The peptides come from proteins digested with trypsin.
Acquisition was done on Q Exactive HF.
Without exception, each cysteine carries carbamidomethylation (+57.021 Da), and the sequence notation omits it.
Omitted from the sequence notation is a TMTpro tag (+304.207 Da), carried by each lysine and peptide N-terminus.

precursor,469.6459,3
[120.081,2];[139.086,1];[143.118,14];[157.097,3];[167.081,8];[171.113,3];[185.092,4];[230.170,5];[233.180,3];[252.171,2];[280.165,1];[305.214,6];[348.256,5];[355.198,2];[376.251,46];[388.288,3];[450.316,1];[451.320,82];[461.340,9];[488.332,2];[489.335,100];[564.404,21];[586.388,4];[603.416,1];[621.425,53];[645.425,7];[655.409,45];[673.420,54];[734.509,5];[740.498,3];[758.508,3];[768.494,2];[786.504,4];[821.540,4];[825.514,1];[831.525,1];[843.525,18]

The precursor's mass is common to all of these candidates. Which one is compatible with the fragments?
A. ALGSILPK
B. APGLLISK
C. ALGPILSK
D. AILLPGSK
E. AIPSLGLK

Option: E; peptide: AIPSLGLK. Matched b and y ions: 3 for A, 2 for B, 3 for C, 3 for D and 11 for E.

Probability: 0.99
Assigned peaks:
m/z 143.118: int. LG-CO
m/z 157.097: int. PS-CO
m/z 167.081: int. PS-H2O
m/z 171.113: int. LG
m/z 185.092: int. PS
m/z 305.214: intact tag
m/z 348.256: a1
m/z 355.198: int. PSLG
m/z 376.251: b1
m/z 451.320: y1
m/z 461.340: a2
m/z 489.335: b2
m/z 564.404: y2
m/z 586.388: b3
m/z 603.416: y3-H2O
m/z 621.425: y3
m/z 645.425: a4
m/z 655.409: b4-H2O
m/z 673.420: b4
m/z 734.509: y4
m/z 758.508: a5
m/z 768.494: b5-H2O
m/z 786.504: b5
m/z 821.540: y5
m/z 825.514: b6-H2O
m/z 843.525: b6